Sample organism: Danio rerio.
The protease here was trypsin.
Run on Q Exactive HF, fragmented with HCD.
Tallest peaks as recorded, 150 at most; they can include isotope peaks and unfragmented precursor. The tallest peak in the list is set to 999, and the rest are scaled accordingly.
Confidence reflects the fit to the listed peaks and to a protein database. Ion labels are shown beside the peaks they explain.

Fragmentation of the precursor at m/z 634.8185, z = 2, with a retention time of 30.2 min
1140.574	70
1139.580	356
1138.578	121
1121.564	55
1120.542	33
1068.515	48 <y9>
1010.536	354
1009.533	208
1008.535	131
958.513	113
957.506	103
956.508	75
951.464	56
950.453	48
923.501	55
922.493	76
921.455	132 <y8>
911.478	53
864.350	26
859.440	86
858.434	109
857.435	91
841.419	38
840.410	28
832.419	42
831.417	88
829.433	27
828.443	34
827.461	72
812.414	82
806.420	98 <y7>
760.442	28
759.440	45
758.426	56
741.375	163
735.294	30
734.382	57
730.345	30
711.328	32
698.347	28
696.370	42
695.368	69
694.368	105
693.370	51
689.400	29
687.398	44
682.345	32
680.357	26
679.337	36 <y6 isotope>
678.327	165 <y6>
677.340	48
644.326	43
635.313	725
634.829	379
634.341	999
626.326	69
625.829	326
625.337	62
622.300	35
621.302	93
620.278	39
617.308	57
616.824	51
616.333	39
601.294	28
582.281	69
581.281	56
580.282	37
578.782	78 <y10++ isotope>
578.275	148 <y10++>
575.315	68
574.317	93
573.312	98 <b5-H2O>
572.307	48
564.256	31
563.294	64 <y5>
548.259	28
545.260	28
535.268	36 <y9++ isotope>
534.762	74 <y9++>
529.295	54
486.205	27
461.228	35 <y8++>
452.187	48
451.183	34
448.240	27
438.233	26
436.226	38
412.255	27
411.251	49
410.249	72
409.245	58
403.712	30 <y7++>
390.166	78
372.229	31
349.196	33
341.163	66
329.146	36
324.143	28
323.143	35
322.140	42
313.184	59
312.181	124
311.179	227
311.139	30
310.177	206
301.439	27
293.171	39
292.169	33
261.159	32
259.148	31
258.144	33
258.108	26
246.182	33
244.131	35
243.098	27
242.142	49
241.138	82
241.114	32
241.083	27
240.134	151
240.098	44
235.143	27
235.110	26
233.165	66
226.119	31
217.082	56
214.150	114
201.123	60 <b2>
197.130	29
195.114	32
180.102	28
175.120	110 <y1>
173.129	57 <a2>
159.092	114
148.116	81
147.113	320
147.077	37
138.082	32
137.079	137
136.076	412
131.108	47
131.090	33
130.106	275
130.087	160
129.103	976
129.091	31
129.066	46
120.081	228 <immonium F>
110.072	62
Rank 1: LSFDKDAMVSR - strong
Mods: none; Chemical formula: C54H89N15O18S; Mass error: -0.5 ppm; Cleavages seen: 7 of 10; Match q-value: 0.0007; Measured neutral mass: 1267.622 Da; Residues the ladder does not order: A7-S10
Likely interfering peptide: ATWVAPDGPVEK/2 at m/z 635.33, with 147.113 (y1), 529.295 (y5), 644.326 (y6), 741.375 (y7), 812.414 (y8), 911.478 (y9)